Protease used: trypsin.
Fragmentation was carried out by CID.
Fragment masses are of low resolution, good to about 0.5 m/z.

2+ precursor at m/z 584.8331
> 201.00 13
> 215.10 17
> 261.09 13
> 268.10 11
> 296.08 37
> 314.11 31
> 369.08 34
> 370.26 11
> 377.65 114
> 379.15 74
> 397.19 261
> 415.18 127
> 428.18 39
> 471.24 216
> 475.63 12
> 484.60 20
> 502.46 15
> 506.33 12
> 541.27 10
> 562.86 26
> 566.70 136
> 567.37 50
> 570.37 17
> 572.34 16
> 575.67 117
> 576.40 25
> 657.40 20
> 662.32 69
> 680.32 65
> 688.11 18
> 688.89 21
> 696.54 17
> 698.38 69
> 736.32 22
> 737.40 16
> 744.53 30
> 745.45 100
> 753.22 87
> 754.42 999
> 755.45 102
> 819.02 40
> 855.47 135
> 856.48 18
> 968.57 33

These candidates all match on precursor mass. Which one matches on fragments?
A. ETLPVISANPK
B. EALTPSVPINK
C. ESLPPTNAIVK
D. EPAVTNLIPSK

Candidate B.

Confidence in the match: 99%
Labelled peaks: y2 +NK (261.09) | y4 +PI (471.24) | y6 +SV (657.40) | y7 +P (754.42) | y7^2 (377.65) | y8 +T (855.47) | y8^2 (428.18) | y9 +L (968.57) | b3 +EAL (314.11) | b4 +T (415.18) | b7 +PSV (698.38) | y7-H2O (736.32) | b3-H2O (296.08) | b4-H2O (397.19) | b7-H2O (680.32) | precursor-H2O^2 (575.67) | y7+i (755.45) | y8+i (856.48)